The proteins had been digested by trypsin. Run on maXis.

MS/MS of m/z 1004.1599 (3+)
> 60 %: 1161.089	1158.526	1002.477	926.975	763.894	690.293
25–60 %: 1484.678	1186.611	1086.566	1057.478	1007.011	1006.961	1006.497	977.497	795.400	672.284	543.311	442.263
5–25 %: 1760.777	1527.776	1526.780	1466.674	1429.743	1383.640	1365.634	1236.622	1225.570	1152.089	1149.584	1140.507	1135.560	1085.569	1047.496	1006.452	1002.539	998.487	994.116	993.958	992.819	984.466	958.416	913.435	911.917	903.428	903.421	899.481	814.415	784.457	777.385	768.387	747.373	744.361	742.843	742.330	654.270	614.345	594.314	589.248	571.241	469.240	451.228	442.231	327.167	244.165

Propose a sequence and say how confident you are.
VTDSDATPGGGVTPGATPSGVTWDGLATPTPK [99%]

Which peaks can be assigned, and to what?
244.165 y2
327.167 internal-ATPG
442.231 internal-PSGVT
442.263 y4
469.240 internal-PGGGVT
543.311 y5
571.241 b6-H2O
589.248 b6
614.345 y6
672.284 b7-H2O
690.293 b7
763.894 y15^2
784.457 y8
814.415 y16^2
899.481 y9
926.975 y19^2
958.416 b11
977.497 y20^2
998.487 prec-NH3^3
1057.478 b12
1085.569 y10
1140.507 b13-H2O
1152.089 y25-H2O^2
1158.526 b13
1161.089 y25^2
1186.611 y11
1365.634 b16-H2O
1383.640 b16
1429.743 y14
1466.674 b17-H2O
1484.678 b17
1526.780 y15
1527.776 y15 isotope